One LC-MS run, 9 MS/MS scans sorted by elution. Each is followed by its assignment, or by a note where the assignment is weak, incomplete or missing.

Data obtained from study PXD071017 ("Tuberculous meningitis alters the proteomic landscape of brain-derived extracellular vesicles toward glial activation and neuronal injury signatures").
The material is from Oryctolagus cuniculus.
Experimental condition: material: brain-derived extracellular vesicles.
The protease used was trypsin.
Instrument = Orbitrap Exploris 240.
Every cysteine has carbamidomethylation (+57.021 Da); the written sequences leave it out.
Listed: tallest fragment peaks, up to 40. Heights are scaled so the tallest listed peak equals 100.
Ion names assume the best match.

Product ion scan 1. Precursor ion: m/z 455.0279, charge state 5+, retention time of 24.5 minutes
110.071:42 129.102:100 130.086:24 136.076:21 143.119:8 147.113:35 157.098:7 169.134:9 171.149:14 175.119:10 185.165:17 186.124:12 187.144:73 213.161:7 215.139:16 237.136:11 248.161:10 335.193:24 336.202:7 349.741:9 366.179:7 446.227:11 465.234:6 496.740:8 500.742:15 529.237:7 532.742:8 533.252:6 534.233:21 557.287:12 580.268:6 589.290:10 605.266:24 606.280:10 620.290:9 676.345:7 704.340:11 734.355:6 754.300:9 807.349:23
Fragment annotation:
ion	m/z
y1 +K	147.113
y2 +T	248.161
y3 +S	335.193
y8	807.349
y10²⁺ +GK	496.740
y17³⁺	620.290
b2 +TL	215.139
b12³⁺	446.227
y1-H2O	129.102
y1-NH3	130.086
a2	187.144
internal-LV-CO	185.165
internal-GK	186.124
internal-LV	213.161
internal-VH	237.136
internal-VVH	336.202
internal-VHE	366.179
immonium H	110.071
Peptide matches:
- TLVVHEKEDDLGKGGNDESTK, 0.90
Intensity explained: 65%
From protein: Superoxide dismutase [Cu-Zn] (SOD1, P09212)
Taxon: Oryctolagus cuniculus
Precursor neutral mass: 2270.103 Da
Order taken from the database: T1-L2, H5-L11, G14-E18

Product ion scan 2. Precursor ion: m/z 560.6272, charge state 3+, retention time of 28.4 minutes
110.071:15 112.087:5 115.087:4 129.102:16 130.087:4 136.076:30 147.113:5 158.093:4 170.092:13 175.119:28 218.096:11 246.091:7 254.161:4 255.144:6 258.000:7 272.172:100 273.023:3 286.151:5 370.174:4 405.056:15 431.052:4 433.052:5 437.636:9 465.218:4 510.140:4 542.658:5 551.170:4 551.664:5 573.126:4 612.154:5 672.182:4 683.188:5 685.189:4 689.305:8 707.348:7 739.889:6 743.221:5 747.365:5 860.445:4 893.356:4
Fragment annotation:
ion	m/z
y1 +K	147.113
y6	747.365
y7 +I	860.445
b4	465.218
b6 +LE	707.348
y1-H2O	129.102
y1-NH3	130.087
immonium H	110.071
Peptide matches:
- HQQALEIIDNNKEK, 0.90
Intensity explained: 15%
From protein: Secernin 3 (SCRN3, G1T1E6)
Taxon: Oryctolagus cuniculus
Precursor neutral mass: 1678.860 Da
Order taken from the database: H1-A4, L5-E6, D9-E13

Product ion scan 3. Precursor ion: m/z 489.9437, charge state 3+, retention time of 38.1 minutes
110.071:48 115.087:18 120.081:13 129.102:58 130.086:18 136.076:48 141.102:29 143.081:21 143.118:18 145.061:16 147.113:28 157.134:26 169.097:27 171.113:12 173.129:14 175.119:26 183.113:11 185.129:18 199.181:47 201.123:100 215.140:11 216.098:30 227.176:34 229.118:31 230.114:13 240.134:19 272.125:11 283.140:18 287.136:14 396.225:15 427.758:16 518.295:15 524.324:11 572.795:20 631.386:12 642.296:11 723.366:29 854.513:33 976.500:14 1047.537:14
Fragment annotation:
ion	m/z
y1 +K	147.113
y8	854.513
y8²⁺	427.758
b2 +DL	229.118
y1-H2O	129.102
y1-NH3	130.086
a2	201.123
internal-ASG	216.098
internal-PAN	283.140
internal-ASGA	287.136
internal-PANL	396.225
Peptide matches:
- DLASGAVPANLKPSK, 0.60
Precursor neutral mass: 1466.809 Da

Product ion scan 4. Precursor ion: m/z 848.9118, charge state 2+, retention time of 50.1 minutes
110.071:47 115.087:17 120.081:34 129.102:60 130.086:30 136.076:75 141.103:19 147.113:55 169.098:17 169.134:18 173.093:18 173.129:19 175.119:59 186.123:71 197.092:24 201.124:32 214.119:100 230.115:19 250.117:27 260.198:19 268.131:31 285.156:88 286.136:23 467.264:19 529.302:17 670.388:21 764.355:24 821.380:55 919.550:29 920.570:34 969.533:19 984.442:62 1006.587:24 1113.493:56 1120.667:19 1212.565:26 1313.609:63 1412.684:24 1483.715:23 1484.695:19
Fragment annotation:
ion	m/z
y1 +R	175.119
y6	764.355
y7 +G	821.380
y8 +Y	984.442
y9 +E	1113.493
y10 +V	1212.565
y11 +T	1313.609
y12 +V	1412.684
y13 +A	1483.715
b2 +NV	214.119
b3 +A	285.156
b2-NH3	197.092
b3-NH3	268.131
b5-H2O	467.264
a2	186.123
internal-VT-CO	173.129
internal-VT	201.124
immonium F	120.081
immonium Y	136.076
Peptide matches:
- NVAVTVEYGPSFEER, 0.99
Intensity explained: 62%
From protein: Intercellular adhesion molecule 5 (ICAM5, Q28730)
Taxon: Oryctolagus cuniculus
Precursor neutral mass: 1695.809 Da
Order taken from the database: N1-V2, P10-E14

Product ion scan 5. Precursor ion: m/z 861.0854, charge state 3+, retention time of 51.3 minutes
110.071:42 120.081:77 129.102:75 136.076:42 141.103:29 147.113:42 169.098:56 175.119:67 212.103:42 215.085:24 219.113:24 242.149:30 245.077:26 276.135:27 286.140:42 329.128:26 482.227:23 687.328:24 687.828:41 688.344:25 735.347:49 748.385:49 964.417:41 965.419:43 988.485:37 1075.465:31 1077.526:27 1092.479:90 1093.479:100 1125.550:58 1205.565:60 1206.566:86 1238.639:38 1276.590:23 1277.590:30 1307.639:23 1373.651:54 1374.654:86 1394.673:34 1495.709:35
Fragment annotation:
ion	m/z
y1 +K	147.113
y6	748.385
y9 +DTL	1077.526
y10 +E	1206.566
y11 +T	1307.639
y12 +S	1394.673
y13 +T	1495.709
b3 +LGD	286.140
y1-H2O	129.102
Peptide matches:
- LGDEETSIIQTSTEDTLSKEEQK, 0.90
Intensity explained: 23%
From protein: Microtubule-associated protein (MAP2, A0A5F9CBQ4)
Taxon: Oryctolagus cuniculus
Precursor neutral mass: 2580.234 Da
Order taken from the database: L1-D3, E4-Q10, D15-L17, S18-Q22
Probably co-isolated: MTNPAIQNDFSYYR, charge 2, m/z 860.39; its peaks: y1 175.119, y5 735.347, y7 964.417, y8 1092.479, y9 1205.565, y10 1276.590, y11 1373.651

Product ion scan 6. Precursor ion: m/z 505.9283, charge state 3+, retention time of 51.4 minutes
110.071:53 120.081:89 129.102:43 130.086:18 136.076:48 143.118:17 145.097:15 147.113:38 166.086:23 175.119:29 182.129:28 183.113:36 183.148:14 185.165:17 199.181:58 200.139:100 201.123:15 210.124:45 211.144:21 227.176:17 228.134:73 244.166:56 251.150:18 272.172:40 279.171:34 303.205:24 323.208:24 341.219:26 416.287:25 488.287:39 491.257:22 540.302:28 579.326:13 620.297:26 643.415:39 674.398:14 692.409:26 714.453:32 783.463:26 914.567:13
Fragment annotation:
ion	m/z
y1 +R	175.119
b5	540.302
a2	201.123
Peptide matches:
- DLTLPWATLGESGR, 0.60
Precursor neutral mass: 1514.763 Da

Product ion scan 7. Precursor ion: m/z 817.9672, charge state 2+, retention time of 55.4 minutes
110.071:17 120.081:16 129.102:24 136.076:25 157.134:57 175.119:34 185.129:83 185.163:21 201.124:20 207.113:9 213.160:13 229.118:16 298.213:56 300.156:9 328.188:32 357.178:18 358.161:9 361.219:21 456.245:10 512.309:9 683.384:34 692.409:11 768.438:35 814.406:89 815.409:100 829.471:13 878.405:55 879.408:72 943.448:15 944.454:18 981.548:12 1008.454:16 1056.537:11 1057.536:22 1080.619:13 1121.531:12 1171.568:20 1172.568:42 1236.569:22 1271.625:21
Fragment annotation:
ion	m/z
y1 +R	175.119
y9	981.548
y10 +V	1080.619
b2 +DI	229.118
b3 +Q	357.178
b4 +V	456.245
a2	201.124
Peptide matches:
- DIQVVVNVPPTVQAR, 0.90
Intensity explained: 11%
From protein: Neural cell adhesion molecule 1 (NCAM1, G1SQI4)
Taxon: Oryctolagus cuniculus
Precursor neutral mass: 1633.920 Da
Order taken from the database: D1-I2, N7-A14
Probably co-isolated: AILVDLEPGTM(ox)DSVR, charge 2, m/z 816.42; its peaks: b2 185.129, b3 298.213, y3 361.219, b5 512.309, y8 878.405, b12 1271.625

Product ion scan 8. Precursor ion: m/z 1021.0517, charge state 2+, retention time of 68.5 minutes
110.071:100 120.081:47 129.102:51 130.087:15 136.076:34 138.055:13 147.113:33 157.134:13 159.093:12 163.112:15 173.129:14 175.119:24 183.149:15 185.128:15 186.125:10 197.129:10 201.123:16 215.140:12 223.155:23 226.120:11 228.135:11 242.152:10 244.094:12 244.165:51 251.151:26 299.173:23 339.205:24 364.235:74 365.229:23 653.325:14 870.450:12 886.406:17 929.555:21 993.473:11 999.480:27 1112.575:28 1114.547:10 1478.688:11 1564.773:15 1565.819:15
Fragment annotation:
ion	m/z
y1 +K	147.113
y2 +P	244.165
y8	929.555
y13	1564.773
b3 +ILH	364.235
b7	870.450
b8 +E	999.480
b9 +L	1112.575
y1-H2O	129.102
y1-NH3	130.087
internal-LS-CO	173.129
internal-LS	201.123
internal-LH-CO	223.155
internal-LQ	242.152
internal-LH	251.151
internal-PLQ	339.205
immonium H	110.071
immonium F	120.081
immonium Y	136.076
Peptide matches:
- ILHIDDYELPLQLSFPK, 0.90
Intensity explained: 68%
From protein: Dipeptidyl peptidase like 10 (DPP10, G1TM04)
Taxon: Oryctolagus cuniculus
Precursor neutral mass: 2040.089 Da
Order taken from the database: I1-H3, D5-Y7, P10-F15

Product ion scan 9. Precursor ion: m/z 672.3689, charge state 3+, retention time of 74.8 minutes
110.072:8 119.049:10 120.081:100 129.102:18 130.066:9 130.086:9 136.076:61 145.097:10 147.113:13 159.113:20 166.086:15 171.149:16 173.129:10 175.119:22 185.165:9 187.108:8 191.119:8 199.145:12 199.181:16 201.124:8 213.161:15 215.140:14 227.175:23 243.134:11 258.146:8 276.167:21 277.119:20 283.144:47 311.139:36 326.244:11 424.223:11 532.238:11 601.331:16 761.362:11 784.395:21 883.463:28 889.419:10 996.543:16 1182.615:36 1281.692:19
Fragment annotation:
ion	m/z
y1 +R	175.119
y2 +T	276.167
y5 +PID	601.331
y6 +C	761.362
y7 +Q	889.419
b2 +SV	187.108
b3 +A	258.146
a2	159.113
Peptide matches:
- SVATLILDSLIQCPIDTR, 0.90
Intensity explained: 15%
From protein: Actin-related protein 10 (ACTR10, G1SJJ2)
Taxon: Oryctolagus cuniculus
Precursor neutral mass: 2014.085 Da
Order taken from the database: S1-V2, T4-I11, P14-D16